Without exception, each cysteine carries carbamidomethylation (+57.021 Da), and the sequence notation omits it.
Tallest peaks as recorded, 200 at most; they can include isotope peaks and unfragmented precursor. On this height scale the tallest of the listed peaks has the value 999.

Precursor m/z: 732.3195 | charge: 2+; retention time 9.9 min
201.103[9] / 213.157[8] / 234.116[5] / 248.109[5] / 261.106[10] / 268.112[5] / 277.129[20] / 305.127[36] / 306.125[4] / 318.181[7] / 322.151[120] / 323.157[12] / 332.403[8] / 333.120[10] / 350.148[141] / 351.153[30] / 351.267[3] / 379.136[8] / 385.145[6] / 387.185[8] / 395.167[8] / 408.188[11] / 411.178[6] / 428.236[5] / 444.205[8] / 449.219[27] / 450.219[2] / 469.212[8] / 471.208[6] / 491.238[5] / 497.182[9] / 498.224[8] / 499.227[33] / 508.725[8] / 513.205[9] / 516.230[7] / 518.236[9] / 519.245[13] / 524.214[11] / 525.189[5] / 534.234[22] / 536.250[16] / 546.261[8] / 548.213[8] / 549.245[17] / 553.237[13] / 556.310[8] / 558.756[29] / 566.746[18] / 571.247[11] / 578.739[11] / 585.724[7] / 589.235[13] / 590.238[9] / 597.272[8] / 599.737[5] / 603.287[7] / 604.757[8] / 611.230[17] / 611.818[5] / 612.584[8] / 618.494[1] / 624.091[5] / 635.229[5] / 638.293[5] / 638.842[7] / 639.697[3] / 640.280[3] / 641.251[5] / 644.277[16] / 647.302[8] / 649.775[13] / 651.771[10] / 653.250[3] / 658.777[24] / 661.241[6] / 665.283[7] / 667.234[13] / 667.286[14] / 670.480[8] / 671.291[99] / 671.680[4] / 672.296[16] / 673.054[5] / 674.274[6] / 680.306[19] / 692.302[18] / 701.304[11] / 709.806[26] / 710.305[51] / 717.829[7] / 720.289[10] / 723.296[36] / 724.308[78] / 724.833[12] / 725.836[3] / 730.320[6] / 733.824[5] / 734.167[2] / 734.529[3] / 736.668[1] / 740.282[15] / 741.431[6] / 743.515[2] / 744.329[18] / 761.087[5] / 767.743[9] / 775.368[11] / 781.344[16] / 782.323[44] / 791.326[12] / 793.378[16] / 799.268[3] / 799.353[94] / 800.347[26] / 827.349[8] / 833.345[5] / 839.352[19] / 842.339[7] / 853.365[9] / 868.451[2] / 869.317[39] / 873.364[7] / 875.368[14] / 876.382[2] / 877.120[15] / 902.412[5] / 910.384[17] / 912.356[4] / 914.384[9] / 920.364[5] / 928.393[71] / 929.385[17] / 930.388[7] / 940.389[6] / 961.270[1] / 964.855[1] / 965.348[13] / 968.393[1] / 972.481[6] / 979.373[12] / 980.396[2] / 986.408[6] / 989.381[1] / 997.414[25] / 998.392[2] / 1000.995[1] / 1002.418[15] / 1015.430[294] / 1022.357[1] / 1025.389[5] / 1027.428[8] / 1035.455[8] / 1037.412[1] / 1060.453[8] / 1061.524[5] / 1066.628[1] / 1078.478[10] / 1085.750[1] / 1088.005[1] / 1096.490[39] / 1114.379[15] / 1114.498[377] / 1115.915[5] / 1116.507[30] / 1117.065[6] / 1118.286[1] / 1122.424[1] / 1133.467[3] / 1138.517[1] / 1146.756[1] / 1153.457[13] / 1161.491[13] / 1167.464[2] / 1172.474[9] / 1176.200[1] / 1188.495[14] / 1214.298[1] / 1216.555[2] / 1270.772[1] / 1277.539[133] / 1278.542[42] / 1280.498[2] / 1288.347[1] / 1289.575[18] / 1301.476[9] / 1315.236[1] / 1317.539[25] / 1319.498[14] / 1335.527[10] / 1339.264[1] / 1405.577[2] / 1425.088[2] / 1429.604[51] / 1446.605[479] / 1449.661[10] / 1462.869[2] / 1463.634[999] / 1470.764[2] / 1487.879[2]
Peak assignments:
y4	534.234
y5	671.291
y6	799.353
y7	928.393
y8	1015.430
y9	1114.498
y10	1277.539
b2	350.148
b3	449.219
b4	536.250
b5	665.283
b9	1188.495
b10	1317.539
y3-H2O	387.185
y4-H2O	516.230
y6-H2O	781.344
y6-NH3	782.323
y7-H2O	910.384
y8-H2O	997.414
y8-NH3	998.392
y9-H2O	1096.490
y9-NH3^2	549.245
b4-H2O	518.236
a2	322.151
parent	1463.634
internal EQH	395.167
internal VSEQ	444.205
internal HEEE	525.189
a2 13C	323.157
b2 13C	351.153
b3 13C	450.219
y5 13C	672.296
y10 13C	1278.542
Matches:
- WYVSEQHEEEK: 0.99
Modifications: none
Theoretical neutral mass: 1462.6365 Da
Matched intensity: 57%
Bonds covered: 9 of 10
Neutral mass: 1462.624 Da
Order taken from the database: none

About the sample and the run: Digestion protease: trypsin. The spectra were recorded on timsTOF Pro.